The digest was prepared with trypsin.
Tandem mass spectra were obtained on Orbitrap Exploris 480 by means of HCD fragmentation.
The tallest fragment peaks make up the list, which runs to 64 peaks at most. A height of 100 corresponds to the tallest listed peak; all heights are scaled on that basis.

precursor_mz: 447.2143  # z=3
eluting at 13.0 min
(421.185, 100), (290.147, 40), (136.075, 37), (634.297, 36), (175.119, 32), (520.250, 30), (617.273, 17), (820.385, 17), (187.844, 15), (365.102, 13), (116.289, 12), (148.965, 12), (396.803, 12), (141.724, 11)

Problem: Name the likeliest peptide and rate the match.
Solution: KTFEEANVMDR
Est. probability: 0.99

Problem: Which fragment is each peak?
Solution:
- y3, 421.185
- y2, 290.147
- y5, 634.297
- y1, 175.119
- y4, 520.250
- y5-NH3, 617.273
- b7, 820.385

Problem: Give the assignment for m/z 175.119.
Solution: The m/z 175.119 peak is y1, meaning the last residue (R), charge 1+.

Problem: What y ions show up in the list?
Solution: y1, y2, y3, y4 and y5.

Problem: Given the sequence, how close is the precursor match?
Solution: The calculated m/z equals 447.2152; accordingly, the error equals -2.0 ppm.